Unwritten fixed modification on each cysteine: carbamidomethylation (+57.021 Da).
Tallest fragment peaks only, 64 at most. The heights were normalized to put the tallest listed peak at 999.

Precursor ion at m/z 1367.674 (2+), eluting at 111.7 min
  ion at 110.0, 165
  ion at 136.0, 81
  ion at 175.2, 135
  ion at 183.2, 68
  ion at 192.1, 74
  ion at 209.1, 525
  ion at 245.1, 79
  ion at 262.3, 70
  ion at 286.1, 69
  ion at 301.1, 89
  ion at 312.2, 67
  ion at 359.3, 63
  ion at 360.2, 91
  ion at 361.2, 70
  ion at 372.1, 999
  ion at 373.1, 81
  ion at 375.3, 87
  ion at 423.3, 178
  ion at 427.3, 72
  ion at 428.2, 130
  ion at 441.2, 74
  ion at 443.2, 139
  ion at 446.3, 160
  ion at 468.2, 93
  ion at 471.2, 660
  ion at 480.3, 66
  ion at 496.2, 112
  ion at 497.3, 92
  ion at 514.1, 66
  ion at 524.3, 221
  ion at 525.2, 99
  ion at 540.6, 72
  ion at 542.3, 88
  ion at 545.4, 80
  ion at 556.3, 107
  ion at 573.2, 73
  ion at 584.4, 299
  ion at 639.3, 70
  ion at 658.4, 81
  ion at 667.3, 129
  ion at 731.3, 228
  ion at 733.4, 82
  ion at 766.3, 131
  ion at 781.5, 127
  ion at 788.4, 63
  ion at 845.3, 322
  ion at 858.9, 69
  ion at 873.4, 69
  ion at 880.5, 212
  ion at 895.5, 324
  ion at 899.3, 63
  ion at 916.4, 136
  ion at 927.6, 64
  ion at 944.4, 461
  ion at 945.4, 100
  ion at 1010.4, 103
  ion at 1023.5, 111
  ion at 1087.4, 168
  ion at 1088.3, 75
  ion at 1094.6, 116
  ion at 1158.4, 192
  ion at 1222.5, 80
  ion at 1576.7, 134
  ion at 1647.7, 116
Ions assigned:
y1	175.2
y3	423.3
y4	524.3
y6	766.3
y7	895.5
y8	1010.4
y10	1222.5
y13	1576.7
y14	1647.7
b2	209.1
b3	372.1
b4	471.2
b5	584.4
b6	731.3
b7	845.3
b8	944.4
b9	1087.4
b10	1158.4
y11-H2O++	667.3
b8-NH3	927.6
a4	443.2
a5	556.3
a8	916.4
imm(H)	110.0
imm(Y)	136.0
b3 isotope	373.1
y4 isotope	525.2
b8 isotope	945.4
b9 isotope	1088.3
Match: AHYVLM(+15.99)NVE(+14.02)APQEVIDELETTFR
Confidence: 90%
Modified residues: oxidation on M6 and methylation on E9
Theoretical neutral mass: 2733.3320 Da
Explained intensity: 68%
Backbone bonds with an ion: 16 of 22
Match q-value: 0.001
Residues the ladder does not order: A1-H2, P11-E13, V14-I15, L18-E19, T21-F22

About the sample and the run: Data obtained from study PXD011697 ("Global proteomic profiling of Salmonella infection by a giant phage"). Sample species: Salmonella phage SPN3US. Recorded for this sample: material: cells; medium: M9CA medium with glucose. The proteins were cleaved with trypsin. Measured on Orbitrap Fusion Lumos. Fragment m/z values are accurate only to about 0.5.